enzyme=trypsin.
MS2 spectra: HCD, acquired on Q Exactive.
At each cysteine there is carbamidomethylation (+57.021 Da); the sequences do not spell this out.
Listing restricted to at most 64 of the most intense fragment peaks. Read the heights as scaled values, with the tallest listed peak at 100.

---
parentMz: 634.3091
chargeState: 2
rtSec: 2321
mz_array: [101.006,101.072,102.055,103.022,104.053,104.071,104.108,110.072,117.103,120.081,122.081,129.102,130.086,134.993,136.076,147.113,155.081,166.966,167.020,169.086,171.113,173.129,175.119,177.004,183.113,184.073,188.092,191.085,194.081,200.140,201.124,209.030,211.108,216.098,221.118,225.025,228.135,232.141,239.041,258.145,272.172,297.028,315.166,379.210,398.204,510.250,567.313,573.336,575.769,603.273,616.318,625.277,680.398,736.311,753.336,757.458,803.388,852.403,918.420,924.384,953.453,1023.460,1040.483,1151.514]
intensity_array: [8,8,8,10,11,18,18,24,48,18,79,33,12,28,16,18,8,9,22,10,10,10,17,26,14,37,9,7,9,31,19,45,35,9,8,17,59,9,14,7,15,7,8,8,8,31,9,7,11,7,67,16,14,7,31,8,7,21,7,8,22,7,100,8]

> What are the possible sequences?
VQSTVQDMFGR, high, 99%

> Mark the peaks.
* 175.119 = y1 +R
* 232.141 = y2 +G
* 379.210 = y3 +F
* 510.250 = y4 +M
* 625.277 = y5 +D
* 753.336 = y6 +Q
* 852.403 = y7 +V
* 953.453 = y8 +T
* 1040.483 = y9 +S
* 228.135 = b2 +VQ
* 315.166 = b3 +S
* 736.311 = y6-NH3
* 1023.460 = y9-NH3
* 1151.514 = y10-NH3
* 575.769 = y10-H2O^2+
* 211.108 = b2-NH3
* 398.204 = b4-H2O
* 200.140 = a2
* 101.072 = Q immonium
* 104.053 = M immonium
* 120.081 = F immonium

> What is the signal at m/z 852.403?
m/z 852.403 corresponds to y7, i.e. the last 7 residues (VQDMFGR), charge 1+.

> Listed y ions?
y1, y2, y3, y4, y5, y6, y7, y8 and y9.

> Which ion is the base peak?
The ion at m/z 1040.483 is y9, corresponding to the last 9 residues (STVQDMFGR), charge 1+.

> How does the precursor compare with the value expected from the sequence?
Expected m/z 634.3086; deviation +0.8 ppm.